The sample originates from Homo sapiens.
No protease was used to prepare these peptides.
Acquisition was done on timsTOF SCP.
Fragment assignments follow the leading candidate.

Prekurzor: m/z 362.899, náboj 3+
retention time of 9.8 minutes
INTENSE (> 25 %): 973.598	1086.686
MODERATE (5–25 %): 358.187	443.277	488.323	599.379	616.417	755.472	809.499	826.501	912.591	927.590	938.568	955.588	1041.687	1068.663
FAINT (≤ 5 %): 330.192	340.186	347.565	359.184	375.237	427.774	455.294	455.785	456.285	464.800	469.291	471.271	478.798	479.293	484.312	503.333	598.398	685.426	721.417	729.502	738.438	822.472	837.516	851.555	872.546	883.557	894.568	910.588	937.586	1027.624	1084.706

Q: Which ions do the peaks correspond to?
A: 330.192: a3 | 358.187: b3 | 359.184: b3+i | 427.774: b7(2+) | 443.277: a4 | 469.291: b8-H2O(2+) | 471.271: b4 | 488.323: y4 | 616.417: y5 | 729.502: y6 | 738.438: b6-NH3 | 755.472: b6 | 837.516: b7-NH3 | 927.590: a8 | 937.586: b8-H2O | 938.568: b8-NH3 | 955.588: b8 | 1086.686: prec

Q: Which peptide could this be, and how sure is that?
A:
1. RSNLKRVTL: near certain, 99%

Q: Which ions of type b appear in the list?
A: b3, b4, b6, b7 and b8.